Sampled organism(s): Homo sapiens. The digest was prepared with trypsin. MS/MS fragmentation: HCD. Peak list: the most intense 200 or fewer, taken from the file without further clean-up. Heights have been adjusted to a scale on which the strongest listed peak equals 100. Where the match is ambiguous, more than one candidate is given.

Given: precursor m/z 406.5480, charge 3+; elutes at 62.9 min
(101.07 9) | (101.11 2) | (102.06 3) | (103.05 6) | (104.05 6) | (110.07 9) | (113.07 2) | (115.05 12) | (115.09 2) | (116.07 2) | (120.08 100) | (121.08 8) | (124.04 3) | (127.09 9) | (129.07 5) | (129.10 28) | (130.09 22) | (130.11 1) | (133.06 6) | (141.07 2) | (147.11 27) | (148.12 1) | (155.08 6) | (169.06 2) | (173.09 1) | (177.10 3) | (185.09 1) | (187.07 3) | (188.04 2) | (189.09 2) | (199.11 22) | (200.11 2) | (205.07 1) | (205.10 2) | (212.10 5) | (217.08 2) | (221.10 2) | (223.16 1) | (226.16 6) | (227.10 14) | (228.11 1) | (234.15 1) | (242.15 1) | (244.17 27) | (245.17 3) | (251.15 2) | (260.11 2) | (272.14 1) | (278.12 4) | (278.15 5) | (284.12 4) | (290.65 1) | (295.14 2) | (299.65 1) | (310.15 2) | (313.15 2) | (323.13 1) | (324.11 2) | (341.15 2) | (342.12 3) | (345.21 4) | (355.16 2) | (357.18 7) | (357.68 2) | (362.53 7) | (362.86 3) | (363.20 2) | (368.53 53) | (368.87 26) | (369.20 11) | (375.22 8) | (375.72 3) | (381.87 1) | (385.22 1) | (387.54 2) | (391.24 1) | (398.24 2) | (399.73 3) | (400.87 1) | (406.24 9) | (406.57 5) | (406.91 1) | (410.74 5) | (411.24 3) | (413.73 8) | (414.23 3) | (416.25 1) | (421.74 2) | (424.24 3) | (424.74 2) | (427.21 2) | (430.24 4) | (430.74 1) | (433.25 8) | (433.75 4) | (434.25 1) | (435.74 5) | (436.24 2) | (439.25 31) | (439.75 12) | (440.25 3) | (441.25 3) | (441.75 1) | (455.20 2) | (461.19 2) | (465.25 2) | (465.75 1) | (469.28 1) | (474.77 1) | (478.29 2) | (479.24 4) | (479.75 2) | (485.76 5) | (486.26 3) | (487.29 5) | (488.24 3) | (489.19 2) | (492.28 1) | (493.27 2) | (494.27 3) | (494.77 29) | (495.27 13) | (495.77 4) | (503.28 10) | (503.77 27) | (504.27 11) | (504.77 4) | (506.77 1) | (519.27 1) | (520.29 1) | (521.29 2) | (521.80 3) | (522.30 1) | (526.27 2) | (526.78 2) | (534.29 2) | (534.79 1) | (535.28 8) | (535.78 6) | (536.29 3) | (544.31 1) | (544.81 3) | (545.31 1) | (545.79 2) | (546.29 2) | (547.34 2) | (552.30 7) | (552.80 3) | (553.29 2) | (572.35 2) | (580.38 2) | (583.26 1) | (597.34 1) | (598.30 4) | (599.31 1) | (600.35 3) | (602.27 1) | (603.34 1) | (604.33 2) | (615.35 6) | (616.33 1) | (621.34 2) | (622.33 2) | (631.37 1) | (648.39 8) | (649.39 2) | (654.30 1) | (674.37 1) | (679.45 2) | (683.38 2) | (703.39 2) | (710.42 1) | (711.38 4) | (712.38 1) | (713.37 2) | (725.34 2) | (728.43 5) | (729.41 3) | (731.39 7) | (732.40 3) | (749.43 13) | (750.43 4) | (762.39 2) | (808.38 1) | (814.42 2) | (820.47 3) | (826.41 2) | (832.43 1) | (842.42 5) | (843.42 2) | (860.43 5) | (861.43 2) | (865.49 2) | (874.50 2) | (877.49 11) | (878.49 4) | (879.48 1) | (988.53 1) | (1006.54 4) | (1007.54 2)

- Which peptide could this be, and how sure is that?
  GGPEGATTRLMK (0.99)

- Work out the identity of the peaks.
  y1 147.11, y2 278.15, y3 391.24, y4 547.34, y5 648.39, y6 749.43, y6 2+ 375.22, y7 820.47, y7 2+ 410.74, y8 877.49, y8 2+ 439.25, y9 1006.54, y9 2+ 503.77, y10 2+ 552.30, y10 3+ 368.53, y11 3+ 387.54, b2 115.05, b3 212.10, b4 341.15, y1-H2O 129.10, y1-NH3 130.09, y5-NH3 631.37, y8-H2O 2+ 430.24, y9-H2O 988.53, y9-H2O 2+ 494.77, b4-H2O 323.13, a4 313.15, int(GPE) 284.12, int(PEGA) 355.16, immonium K 101.11, immonium E 102.06, immonium M 104.05, y1-H2O isotope 130.11, y1 isotope 148.12, y10 3+ isotope 368.87, y10 3+ 2nd isotope 369.20, y6 2+ isotope 375.72, y7 2+ isotope 411.24, y8-H2O 2+ isotope 430.74, y8 2+ isotope 439.75, y8 2+ 2nd isotope 440.25, y9-H2O 2+ isotope 495.27, y9-H2O 2+ 2nd isotope 495.77, y9 2+ isotope 504.27, y9 2+ 2nd isotope 504.77, y10 2+ isotope 552.80, y10 2+ 2nd isotope 553.29, y5 isotope 649.39, y6 isotope 750.43, y8 isotope 878.49, y9 isotope 1007.54